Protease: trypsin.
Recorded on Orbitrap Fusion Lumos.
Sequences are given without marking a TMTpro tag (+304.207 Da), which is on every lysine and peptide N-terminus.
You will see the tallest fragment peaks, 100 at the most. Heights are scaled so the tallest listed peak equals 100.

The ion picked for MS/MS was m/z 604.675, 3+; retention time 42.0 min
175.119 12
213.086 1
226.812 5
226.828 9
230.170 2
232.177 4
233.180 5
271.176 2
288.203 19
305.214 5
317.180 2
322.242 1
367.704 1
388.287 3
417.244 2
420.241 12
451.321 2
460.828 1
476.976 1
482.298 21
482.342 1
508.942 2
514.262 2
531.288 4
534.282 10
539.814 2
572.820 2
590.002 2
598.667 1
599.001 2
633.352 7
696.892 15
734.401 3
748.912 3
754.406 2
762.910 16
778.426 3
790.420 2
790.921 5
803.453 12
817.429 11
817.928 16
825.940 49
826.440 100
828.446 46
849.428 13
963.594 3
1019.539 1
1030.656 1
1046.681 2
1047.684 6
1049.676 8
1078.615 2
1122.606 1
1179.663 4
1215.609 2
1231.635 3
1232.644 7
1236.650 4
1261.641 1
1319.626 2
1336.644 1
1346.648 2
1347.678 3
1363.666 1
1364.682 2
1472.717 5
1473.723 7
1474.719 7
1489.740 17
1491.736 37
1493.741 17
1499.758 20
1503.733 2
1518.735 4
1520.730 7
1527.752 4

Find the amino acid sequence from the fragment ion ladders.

The precursor at m/z 604.675 with charge 3+ has a neutral mass of 1811.003 Da.

y series, C-terminal end first, starting from the mass of water plus a proton (19.018):
y1 175.119: +156.101 = R
y2 288.203: +113.084 = L/I
y3 417.244: +129.041 = E
y4 531.288: +114.044 = N
y5 963.594: +432.306 = K(+304.21)
y6 1078.615: +115.021 = D
y7 1179.663: +101.048 = T
Interval from the last y ion to the full peptide (MH+): 632.35 = residues left unassigned

Take a proton (1.007) as the start and read the b series from the N-terminus:
b1 420.241: +419.234 = D with the terminal +304.21
b2 534.282: +114.041 = N
b3 633.352: +99.070 = V
b4 734.401: +101.049 = T
b5 849.428: +115.027 = D

The sequence assigned to this spectrum is DNVTDKNELR, and its computed mass is 1811.003 Da. Telling L from I takes more than these masses.

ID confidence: secure, 99%
Peak labels: 482.298 is y5++ | 288.203 is y2 | 762.910 is b8++ | 696.892 is y9++ | 849.428 is b5 | 420.241 is b1 | 175.119 is y1 | 534.282 is b2 | 633.352 is b3 | 305.214 is tag ion | 1179.663 is y7 | 531.288 is y4 | 734.401 is b4 | 963.594 is y5 | 271.176 is y2-NH3 | 417.244 is y3 | 1078.615 is y6 | 599.001 is precursor-NH3+++ | 539.814 is y6++ | 514.262 is y4-NH3 | 598.667 is precursor-H2O+++